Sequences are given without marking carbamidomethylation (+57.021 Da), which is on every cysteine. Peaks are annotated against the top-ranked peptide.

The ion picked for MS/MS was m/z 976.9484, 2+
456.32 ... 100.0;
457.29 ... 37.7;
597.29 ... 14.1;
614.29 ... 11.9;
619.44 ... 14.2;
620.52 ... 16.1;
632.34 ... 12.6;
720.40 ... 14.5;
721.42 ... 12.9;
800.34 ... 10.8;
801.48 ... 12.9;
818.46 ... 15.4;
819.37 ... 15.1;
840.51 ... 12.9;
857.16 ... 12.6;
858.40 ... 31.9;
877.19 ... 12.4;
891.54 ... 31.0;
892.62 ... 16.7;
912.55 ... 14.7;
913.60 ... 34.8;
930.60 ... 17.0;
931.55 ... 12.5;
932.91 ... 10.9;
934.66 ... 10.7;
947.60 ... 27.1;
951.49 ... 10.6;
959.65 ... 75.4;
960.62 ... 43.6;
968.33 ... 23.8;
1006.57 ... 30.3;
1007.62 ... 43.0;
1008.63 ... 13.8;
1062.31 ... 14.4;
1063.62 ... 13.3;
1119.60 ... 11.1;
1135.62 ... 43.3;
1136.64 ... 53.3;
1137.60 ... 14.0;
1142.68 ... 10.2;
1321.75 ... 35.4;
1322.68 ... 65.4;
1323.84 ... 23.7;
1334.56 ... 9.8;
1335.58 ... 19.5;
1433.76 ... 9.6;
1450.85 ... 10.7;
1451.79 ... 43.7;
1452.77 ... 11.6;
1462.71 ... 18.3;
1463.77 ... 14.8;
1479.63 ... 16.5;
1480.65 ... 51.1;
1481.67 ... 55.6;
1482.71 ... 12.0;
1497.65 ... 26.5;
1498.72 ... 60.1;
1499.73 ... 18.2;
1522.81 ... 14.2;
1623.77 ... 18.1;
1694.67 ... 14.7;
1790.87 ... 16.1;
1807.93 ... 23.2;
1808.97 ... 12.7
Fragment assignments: 456.32 -> y4; 619.44 -> y5 +Y; 720.40 -> y6 +T; 891.54 -> y8 +GN; 1006.57 -> y9 +D; 1135.62 -> y10 +E; 1321.75 -> y11 +W; 1450.85 -> y12 +E; 632.34 -> b6; 818.46 -> b7 +W; 1062.31 -> b9 +ED; 1119.60 -> b10 +G; 1334.56 -> b12 +NT; 1497.65 -> b13 +Y; 1433.76 -> y12-NH3; 614.29 -> b6-H2O; 800.34 -> b7-H2O; 801.48 -> b7-NH3; 1479.63 -> b13-H2O; 1480.65 -> b13-NH3; 968.33 -> precursor-H2O^2; 457.29 -> y4 M+1; 892.62 -> y8 M+1; 1481.67 -> b13-NH3 M+1
Sequence: SNETAEWEDGNTYPVIK (99%)
Modifications: none; Precursor error: +1.2 ppm; Cleavages seen: 9 of 16; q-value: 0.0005; Protein match: Large ribosomal subunit protein bL31B (rpmE2, O34967); Protein positions: 31-47; Taxon: Bacillus subtilis; Specificity: one end was not made by the enzyme; Order taken from the database: S1-A5, P14-K17

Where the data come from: Sampled organism(s): Bacillus subtilis subsp. subtilis str. 168. The sample: strain: 168 trp+; material: cells (intracellular proteins); extract: Lys-C digest; method: LTQ Orbitrap Elite, CID. The peptide ions were fragmented by CID. Low-resolution MS/MS; allow 0.5 m/z on fragment masses.